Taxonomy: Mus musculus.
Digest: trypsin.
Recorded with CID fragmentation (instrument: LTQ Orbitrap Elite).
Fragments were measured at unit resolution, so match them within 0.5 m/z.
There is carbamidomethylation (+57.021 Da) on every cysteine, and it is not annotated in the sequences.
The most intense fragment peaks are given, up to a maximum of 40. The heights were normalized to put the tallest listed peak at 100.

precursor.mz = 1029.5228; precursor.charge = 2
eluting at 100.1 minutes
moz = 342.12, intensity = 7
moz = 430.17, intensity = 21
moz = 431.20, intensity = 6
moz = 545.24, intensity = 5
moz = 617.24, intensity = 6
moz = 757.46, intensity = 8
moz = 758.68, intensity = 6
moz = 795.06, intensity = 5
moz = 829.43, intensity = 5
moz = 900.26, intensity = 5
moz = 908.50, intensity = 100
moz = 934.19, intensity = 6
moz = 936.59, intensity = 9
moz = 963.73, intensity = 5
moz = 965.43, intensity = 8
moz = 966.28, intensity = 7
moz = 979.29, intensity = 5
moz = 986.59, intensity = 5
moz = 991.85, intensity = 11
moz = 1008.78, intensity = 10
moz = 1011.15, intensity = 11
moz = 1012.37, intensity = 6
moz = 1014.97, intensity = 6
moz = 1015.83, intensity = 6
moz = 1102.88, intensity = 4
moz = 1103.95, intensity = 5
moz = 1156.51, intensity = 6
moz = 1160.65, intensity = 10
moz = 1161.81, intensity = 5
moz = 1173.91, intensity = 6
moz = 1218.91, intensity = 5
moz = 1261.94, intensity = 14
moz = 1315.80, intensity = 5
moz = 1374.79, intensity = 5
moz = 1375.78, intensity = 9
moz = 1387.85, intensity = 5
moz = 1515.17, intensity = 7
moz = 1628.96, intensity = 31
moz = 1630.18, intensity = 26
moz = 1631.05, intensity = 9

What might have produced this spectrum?
GADPEDVITGAFKVLDPEGK
Assignment confidence: confident
Close rivals: none close

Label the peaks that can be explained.
430.17 y4; 545.24 y5; 757.46 y7; 1160.65 y11; 1261.94 y12; 1374.79 y13; 795.06 y15²⁺; 965.43 y18²⁺; 1628.96 b16; 1156.51 b12-NH3; 431.20 y4 iso1; 1161.81 y11 iso1

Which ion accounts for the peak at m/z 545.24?
m/z 545.24 is identified as y5, representing the last 5 residues (DPEGK), charge 1+.